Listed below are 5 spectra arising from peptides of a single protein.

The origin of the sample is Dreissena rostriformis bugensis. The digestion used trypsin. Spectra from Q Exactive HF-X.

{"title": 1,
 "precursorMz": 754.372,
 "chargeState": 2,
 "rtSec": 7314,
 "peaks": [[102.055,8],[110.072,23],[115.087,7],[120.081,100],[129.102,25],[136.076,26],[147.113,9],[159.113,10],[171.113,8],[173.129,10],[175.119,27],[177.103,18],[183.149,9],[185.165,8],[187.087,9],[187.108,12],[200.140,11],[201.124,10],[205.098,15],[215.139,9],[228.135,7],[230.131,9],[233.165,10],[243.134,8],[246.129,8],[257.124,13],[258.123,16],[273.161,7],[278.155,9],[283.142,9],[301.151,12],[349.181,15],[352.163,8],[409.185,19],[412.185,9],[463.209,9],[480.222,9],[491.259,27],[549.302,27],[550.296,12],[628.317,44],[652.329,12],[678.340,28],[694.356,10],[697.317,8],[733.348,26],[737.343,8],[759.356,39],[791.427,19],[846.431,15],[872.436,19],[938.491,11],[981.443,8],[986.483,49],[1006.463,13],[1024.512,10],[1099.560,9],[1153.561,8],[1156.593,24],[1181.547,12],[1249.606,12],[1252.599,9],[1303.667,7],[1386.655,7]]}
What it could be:
#1 GFFGINLMHGSATR, 0.99
Annotated peaks: [(110.072, "imm(H)"), (120.081, "imm(F)"), (171.113, "internal GI"), (175.119, "y1"), (177.103, "a2"), (187.087, "b2-H2O"), (200.140, "internal IN-CO"), (205.098, "b2"), (228.135, "internal IN"), (352.163, "b3"), (409.185, "b4"), (491.259, "y5"), (550.296, "y10++"), (628.317, "y6"), (652.329, "y12++"), (759.356, "y7"), (872.436, "y8"), (986.483, "y9"), (1099.560, "y10"), (1156.593, "y11"), (1303.667, "y12")]

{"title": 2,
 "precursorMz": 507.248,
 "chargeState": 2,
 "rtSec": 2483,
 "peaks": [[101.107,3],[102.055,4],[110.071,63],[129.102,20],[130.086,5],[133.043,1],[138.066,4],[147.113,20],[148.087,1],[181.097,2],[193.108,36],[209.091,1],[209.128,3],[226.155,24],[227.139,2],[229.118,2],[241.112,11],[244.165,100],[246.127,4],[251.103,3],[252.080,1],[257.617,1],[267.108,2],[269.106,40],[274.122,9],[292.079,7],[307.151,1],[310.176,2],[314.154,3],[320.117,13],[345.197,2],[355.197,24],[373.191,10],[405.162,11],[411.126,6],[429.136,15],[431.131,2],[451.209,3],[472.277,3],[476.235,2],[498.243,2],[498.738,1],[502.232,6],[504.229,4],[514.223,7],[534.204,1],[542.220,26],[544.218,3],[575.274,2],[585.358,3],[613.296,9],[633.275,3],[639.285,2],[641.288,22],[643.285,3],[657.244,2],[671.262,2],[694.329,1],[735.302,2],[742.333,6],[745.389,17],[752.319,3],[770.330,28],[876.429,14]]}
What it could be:
#1 HMC[+57.0215]LVEPK, 0.99
Annotated peaks: [(101.107, "imm(K)"), (102.055, "imm(E)"), (110.071, "imm(H)"), (129.102, "y1-H2O"), (130.086, "y1-NH3"), (133.043, "imm(C(cam))"), (147.113, "y1"), (226.155, "y2-H2O"), (227.139, "y2-NH3"), (229.118, "internal VE"), (241.112, "a2"), (244.165, "y2"), (246.127, "internal C[+57.0215]L-CO"), (269.106, "b2"), (274.122, "internal C[+57.0215]L"), (292.079, "internal MC[+57.0215]"), (355.197, "y3-H2O"), (373.191, "internal C[+57.0215]LV"), (405.162, "internal MC[+57.0215]L"), (411.126, "b3-H2O"), (429.136, "b3"), (472.277, "y4"), (498.243, "precursor-H2O++"), (498.738, "precursor-NH3++"), (502.232, "internal C[+57.0215]LVE"), (504.229, "internal MC[+57.0215]LV"), (514.223, "a4"), (542.220, "b4"), (585.358, "y5"), (613.296, "a5"), (641.288, "b5"), (742.333, "a6"), (745.389, "y6"), (752.319, "b6-H2O"), (770.330, "b6"), (876.429, "y7")]

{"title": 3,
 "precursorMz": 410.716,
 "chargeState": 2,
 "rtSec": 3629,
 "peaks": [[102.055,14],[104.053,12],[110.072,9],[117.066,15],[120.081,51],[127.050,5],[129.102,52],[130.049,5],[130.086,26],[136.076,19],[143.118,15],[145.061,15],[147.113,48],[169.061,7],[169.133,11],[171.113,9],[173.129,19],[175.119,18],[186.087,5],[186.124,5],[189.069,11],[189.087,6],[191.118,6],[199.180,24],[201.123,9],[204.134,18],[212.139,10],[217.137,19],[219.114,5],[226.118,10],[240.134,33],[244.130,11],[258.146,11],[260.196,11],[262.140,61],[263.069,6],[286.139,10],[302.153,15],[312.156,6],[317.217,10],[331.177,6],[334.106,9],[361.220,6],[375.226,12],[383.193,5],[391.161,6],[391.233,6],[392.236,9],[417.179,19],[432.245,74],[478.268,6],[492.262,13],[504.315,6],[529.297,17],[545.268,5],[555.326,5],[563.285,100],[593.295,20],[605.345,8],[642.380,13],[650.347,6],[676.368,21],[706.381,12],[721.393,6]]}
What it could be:
#1 GSIMGLDK, 0.99
Annotated peaks: [(104.053, "imm(M)"), (117.066, "a2"), (127.050, "b2-H2O"), (129.102, "y1-H2O"), (130.086, "y1-NH3"), (143.118, "internal GL-CO"), (145.061, "b2"), (147.113, "y1"), (171.113, "internal GL"), (173.129, "internal SI-CO"), (189.069, "internal MG"), (201.123, "internal SI"), (240.134, "b3-H2O"), (244.130, "y2-H2O"), (258.146, "b3"), (262.140, "y2"), (286.139, "internal GLD"), (302.153, "internal IMG"), (375.226, "y3"), (417.179, "internal MGLD"), (432.245, "y4"), (563.285, "y5"), (676.368, "y6")]

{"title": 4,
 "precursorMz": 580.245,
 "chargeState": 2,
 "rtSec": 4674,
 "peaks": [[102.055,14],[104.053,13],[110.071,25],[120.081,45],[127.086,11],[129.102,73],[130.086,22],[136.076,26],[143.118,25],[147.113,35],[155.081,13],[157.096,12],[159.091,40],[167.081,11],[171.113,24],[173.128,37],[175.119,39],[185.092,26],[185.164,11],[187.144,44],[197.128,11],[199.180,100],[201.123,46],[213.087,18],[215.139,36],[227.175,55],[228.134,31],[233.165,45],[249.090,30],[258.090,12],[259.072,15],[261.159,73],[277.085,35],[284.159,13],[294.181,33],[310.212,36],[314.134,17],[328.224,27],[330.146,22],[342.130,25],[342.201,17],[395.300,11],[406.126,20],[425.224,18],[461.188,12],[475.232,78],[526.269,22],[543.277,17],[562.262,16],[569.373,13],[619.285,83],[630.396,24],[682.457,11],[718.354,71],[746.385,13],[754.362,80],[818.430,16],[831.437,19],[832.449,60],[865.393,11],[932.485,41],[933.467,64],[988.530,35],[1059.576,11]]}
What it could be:
#1 M[+15.9949]EEPMTMFK, 0.99
Annotated peaks: [(102.055, "imm(E)"), (104.053, "imm(M)"), (120.081, "imm(F)"), (129.102, "y1-H2O"), (130.086, "y1-NH3"), (147.113, "y1"), (213.087, "b2-CH4SO"), (249.090, "a2"), (259.072, "b2-H2O"), (277.085, "b2"), (294.181, "y2"), (342.130, "b3-CH4SO"), (406.126, "b3"), (425.224, "y3"), (526.269, "y4"), (754.362, "y6"), (865.393, "y7-H2O")]

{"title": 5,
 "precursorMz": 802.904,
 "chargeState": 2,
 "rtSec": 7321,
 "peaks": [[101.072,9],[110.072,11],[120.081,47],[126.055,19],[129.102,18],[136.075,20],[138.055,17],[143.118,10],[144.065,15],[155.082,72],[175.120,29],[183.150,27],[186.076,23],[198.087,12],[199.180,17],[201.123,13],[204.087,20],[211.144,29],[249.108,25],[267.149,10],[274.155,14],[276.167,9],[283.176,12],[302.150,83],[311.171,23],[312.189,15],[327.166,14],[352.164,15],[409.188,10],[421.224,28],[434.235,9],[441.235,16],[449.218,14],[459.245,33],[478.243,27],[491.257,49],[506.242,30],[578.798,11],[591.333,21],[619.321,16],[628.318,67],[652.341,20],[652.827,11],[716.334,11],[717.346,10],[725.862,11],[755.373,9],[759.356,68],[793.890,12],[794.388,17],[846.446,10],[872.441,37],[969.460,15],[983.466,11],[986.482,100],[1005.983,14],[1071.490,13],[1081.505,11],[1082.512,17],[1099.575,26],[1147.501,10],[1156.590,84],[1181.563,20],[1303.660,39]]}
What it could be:
#1 PGFFGINLMHGSATR, 0.99
Annotated peaks: [(110.072, "imm(H)"), (120.081, "imm(F)"), (155.082, "b2"), (175.120, "y1"), (274.155, "a3"), (276.167, "y2"), (302.150, "b3"), (352.164, "internal GFF"), (409.188, "internal GFFG"), (421.224, "a4"), (434.235, "y4"), (449.218, "b4"), (478.243, "a5"), (491.257, "y5"), (506.242, "b5"), (578.798, "y11++"), (591.333, "a6"), (619.321, "b6"), (628.318, "y6"), (652.341, "y12++"), (716.334, "b7-NH3"), (717.346, "y13-NH3++"), (725.862, "y13++"), (759.356, "y7"), (793.890, "precursor-H2O++"), (794.388, "precursor-NH3++"), (846.446, "b8"), (872.441, "y8"), (969.460, "y9-NH3"), (986.482, "y9"), (1099.575, "y10"), (1156.590, "y11"), (1303.660, "y12")]

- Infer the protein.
  Uncharacterized protein (DPMN_097920, A0A9D4LBC7, Dreissena polymorpha).

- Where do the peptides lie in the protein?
  HMCLVEPK (20-27), GSIMGLDK (30-37), MEEPMTMFK (55-63), PGFFGINLMHGSATR (84-98), GFFGINLMHGSATR (85-98).

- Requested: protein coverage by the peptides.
  40 of 154 residues; coverage 26%.